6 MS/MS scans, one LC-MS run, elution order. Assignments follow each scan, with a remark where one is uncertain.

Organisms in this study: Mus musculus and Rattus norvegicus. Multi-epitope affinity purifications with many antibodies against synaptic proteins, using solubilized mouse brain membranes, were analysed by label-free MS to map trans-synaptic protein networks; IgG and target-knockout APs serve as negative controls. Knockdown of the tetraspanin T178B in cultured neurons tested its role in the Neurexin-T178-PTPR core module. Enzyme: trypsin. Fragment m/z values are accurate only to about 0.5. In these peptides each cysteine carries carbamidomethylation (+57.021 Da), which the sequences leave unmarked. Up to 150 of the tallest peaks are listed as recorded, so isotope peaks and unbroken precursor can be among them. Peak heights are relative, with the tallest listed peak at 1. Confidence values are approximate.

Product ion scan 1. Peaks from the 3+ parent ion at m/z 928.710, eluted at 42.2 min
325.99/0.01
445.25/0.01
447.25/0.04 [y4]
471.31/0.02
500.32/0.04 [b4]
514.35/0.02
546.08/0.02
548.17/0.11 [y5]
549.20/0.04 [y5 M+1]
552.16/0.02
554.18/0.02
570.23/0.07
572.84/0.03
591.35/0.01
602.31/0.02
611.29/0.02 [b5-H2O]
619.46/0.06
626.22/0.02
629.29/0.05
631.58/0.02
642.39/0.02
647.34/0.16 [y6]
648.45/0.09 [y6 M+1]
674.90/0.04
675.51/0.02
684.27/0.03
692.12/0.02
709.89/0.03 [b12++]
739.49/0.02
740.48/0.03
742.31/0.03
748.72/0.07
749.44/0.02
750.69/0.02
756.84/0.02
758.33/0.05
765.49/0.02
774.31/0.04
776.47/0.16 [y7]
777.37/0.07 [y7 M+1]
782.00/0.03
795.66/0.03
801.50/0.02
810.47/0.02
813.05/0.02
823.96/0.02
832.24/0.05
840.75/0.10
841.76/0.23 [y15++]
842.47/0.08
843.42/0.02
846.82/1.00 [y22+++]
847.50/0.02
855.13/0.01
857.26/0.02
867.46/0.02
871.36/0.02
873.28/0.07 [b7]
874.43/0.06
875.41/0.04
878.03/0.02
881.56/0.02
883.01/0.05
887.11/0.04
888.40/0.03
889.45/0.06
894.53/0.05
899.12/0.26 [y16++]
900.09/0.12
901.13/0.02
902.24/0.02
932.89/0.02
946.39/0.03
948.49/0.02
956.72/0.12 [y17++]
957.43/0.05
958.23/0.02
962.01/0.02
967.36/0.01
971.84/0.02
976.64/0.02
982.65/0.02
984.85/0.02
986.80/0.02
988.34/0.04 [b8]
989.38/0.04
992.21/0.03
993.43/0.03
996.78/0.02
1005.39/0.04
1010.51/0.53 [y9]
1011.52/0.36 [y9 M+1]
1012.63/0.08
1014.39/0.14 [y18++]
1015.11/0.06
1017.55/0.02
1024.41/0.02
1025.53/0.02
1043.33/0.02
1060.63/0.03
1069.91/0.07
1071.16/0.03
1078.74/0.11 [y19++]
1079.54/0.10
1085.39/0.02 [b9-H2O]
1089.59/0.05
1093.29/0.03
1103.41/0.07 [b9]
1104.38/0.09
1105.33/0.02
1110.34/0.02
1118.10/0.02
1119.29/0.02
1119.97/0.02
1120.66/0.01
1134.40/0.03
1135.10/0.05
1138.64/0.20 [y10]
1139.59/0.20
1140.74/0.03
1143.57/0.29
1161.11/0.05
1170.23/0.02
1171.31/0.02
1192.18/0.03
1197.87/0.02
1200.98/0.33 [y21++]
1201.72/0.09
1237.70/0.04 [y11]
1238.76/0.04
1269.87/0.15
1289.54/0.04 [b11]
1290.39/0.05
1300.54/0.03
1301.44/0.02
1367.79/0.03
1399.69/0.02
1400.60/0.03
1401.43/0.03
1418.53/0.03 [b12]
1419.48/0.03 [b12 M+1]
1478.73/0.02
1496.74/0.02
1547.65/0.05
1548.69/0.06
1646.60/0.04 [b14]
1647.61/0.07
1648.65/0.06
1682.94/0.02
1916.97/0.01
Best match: SCHDEEDDDGEEEVKSFEVTGSQR 99%

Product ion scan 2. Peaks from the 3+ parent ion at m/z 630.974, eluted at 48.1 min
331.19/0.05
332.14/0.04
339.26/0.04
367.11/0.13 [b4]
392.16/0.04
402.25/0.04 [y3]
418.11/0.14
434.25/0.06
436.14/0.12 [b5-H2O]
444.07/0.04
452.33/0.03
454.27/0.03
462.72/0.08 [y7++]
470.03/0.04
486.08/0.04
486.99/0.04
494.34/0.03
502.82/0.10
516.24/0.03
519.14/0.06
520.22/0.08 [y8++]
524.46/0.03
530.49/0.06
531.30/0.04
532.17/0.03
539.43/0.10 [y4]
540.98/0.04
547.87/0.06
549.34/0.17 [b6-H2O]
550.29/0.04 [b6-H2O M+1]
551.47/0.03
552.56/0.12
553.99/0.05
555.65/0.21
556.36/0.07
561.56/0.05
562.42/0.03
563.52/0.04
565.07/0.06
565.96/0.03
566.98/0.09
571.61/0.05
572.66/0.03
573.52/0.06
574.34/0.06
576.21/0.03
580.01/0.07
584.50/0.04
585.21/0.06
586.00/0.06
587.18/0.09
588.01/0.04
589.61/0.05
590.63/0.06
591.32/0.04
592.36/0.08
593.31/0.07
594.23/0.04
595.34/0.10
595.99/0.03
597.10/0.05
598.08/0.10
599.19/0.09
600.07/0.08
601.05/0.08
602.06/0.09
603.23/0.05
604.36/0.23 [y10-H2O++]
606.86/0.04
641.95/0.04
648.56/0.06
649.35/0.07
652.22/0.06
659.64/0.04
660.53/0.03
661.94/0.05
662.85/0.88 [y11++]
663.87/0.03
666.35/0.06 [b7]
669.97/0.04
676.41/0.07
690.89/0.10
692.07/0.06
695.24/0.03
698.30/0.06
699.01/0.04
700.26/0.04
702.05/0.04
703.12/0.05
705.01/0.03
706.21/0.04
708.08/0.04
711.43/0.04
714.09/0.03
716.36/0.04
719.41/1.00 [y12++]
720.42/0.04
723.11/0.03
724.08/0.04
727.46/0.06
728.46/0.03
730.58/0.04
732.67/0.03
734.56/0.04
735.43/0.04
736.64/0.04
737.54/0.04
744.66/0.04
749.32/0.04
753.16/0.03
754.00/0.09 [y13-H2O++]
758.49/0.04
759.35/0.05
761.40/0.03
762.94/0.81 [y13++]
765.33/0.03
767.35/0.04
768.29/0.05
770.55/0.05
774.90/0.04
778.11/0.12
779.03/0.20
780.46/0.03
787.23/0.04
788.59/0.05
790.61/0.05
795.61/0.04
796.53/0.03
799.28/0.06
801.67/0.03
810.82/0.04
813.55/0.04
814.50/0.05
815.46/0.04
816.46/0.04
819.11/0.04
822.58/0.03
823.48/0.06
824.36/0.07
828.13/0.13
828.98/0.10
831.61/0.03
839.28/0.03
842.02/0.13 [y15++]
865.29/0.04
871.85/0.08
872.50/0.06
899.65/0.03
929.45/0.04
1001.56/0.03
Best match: (-17.03)-QPGTSLVDADTFHHQVR 99%

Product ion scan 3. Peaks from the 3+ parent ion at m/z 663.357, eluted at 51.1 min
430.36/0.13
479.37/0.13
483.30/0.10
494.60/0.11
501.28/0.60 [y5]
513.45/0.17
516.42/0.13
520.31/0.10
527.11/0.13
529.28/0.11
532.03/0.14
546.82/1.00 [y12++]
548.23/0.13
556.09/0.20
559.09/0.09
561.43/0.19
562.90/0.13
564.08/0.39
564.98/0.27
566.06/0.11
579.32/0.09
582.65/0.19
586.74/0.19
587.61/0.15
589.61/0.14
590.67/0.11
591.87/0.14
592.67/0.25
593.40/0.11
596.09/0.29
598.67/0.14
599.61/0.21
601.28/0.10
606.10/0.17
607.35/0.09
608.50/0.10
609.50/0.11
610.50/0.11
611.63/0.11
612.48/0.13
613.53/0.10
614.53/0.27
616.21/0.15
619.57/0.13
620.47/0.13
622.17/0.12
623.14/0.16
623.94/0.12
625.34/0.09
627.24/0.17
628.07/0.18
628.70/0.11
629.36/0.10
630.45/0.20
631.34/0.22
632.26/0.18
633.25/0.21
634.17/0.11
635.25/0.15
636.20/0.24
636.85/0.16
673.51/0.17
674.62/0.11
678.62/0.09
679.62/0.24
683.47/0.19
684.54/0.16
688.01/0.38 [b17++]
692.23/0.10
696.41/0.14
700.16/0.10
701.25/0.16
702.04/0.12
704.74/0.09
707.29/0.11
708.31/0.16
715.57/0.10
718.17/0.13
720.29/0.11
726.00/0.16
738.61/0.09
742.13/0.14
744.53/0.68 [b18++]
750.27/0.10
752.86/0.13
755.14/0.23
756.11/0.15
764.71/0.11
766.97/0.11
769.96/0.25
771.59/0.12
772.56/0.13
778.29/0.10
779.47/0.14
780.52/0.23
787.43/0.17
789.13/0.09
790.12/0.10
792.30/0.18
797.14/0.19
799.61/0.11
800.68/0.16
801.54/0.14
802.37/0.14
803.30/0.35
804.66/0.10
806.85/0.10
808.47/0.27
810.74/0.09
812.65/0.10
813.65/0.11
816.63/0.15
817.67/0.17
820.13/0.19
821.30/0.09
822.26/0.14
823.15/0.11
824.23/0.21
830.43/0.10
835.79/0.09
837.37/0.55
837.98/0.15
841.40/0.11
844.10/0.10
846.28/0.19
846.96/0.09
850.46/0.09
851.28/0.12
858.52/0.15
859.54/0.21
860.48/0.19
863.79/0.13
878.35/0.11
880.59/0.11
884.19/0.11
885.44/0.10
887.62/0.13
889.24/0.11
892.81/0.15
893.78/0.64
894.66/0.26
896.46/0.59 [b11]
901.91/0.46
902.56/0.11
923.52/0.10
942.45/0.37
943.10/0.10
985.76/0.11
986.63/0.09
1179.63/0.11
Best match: LSPPGGSGSGVPGGGPLLPTAGR 90%

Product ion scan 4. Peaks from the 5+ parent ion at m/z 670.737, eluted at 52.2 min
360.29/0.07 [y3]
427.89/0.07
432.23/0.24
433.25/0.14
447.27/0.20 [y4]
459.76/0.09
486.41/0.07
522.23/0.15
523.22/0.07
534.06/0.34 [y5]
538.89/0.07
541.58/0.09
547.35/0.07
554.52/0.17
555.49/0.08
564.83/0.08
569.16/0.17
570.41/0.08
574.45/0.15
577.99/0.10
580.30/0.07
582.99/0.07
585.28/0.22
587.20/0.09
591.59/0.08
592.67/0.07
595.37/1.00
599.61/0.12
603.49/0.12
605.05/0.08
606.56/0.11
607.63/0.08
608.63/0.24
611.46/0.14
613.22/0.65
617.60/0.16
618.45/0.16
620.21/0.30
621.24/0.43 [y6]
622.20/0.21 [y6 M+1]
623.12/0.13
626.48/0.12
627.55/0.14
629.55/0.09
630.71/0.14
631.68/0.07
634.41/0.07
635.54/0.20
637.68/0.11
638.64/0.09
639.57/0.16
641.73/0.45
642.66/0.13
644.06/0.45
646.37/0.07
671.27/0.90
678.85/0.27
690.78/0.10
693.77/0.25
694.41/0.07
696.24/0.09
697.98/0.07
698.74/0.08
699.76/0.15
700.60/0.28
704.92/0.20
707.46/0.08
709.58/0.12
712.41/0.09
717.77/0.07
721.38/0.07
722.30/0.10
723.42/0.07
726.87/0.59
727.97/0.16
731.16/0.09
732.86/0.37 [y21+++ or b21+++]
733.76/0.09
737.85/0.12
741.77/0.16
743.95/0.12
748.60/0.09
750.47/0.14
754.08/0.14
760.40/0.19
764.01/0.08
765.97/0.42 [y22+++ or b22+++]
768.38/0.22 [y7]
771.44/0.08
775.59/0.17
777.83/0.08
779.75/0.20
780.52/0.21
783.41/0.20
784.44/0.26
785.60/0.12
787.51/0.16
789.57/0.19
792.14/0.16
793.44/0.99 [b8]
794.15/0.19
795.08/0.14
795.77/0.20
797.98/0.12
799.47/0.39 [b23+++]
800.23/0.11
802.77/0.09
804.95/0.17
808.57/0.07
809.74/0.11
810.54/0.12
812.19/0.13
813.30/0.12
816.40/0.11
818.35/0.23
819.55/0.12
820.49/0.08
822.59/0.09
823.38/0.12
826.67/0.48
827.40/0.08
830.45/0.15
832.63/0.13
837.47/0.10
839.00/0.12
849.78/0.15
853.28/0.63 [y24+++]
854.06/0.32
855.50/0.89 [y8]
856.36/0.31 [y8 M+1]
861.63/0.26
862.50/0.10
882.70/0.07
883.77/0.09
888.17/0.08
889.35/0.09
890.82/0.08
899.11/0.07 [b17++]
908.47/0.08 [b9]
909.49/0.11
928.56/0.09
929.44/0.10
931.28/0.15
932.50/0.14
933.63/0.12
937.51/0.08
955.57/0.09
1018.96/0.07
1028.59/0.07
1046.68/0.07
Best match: TPPPSQGKDFVPGDHHVNVSVVTVSFSSSQGR 99%

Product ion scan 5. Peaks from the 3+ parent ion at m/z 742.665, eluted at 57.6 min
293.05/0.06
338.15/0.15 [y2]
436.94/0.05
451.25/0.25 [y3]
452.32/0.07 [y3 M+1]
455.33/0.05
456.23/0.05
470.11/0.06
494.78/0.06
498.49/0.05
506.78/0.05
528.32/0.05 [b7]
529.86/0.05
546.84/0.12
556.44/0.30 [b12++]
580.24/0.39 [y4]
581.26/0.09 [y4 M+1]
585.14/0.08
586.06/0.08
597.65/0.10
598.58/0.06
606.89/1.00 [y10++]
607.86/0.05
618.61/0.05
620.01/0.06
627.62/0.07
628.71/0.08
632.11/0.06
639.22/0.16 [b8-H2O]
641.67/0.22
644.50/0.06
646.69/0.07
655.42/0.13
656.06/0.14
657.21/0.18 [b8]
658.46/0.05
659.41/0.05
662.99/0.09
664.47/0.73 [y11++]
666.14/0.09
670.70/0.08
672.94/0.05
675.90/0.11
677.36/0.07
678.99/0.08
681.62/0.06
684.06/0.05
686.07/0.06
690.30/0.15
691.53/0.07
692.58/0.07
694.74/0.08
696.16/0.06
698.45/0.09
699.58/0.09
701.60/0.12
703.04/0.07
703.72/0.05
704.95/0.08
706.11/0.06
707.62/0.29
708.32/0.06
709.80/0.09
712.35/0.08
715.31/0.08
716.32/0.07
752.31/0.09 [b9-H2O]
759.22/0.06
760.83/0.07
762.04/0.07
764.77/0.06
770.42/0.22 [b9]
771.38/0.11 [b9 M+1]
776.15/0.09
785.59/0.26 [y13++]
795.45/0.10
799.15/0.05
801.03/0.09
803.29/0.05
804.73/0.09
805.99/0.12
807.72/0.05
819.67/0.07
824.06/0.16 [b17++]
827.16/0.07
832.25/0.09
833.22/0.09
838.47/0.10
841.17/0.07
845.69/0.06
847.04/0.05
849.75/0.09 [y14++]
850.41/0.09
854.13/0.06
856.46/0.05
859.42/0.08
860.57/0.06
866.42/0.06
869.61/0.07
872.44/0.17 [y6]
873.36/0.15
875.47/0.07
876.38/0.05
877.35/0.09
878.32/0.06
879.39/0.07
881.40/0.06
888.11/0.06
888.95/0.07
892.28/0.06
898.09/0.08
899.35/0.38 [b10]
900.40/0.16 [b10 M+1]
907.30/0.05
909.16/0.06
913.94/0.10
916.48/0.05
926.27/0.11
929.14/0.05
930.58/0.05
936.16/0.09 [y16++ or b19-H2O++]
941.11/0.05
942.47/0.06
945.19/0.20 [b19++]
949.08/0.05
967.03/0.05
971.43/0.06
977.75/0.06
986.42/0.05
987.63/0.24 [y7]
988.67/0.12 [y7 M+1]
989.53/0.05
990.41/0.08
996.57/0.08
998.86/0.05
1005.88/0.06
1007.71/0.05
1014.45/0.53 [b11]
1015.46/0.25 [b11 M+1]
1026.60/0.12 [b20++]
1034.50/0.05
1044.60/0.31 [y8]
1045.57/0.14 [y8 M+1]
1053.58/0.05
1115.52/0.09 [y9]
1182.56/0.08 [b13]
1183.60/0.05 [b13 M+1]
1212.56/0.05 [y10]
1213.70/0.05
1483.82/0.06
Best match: AGGGIGDEIEDPAGDEYEIYR 50% / AGGGIGDEIEDPAGDEYELYR 50%
Mass alone cannot separate the I and L versions.

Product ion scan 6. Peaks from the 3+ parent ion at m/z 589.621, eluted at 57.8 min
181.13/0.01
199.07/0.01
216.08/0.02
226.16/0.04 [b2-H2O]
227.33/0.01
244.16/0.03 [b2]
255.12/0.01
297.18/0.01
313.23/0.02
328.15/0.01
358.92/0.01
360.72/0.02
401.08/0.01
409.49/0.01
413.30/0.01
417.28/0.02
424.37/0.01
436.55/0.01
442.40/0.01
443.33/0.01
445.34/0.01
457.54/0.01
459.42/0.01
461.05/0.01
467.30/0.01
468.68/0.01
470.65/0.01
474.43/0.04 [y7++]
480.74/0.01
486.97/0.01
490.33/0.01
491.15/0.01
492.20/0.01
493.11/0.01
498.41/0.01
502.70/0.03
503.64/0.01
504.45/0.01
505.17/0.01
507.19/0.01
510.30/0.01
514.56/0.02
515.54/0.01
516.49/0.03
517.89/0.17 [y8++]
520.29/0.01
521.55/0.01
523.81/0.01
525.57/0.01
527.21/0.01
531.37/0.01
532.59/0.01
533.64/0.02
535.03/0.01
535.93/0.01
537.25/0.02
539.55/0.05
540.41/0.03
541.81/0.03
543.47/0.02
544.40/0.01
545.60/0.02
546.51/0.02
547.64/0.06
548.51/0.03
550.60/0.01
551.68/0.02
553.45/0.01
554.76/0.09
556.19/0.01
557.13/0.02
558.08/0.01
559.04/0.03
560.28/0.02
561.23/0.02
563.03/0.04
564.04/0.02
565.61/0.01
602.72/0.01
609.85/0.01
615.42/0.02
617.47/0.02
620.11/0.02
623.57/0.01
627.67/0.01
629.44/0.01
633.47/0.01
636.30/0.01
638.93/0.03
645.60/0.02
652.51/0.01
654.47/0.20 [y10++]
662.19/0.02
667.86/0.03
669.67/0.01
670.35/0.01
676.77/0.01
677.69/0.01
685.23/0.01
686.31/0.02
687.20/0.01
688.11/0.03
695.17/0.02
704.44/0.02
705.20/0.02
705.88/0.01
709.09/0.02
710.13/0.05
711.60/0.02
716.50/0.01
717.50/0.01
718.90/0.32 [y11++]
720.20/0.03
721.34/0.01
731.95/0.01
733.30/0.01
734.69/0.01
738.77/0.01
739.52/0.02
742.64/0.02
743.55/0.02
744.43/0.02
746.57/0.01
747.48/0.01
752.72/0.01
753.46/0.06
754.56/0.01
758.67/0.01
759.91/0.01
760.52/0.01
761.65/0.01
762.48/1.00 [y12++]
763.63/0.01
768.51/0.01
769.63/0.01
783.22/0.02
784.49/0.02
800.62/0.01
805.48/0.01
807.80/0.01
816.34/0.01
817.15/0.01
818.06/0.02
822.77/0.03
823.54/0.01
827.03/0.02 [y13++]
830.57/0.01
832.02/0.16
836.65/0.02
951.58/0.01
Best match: NESECLSNIREFLR 99%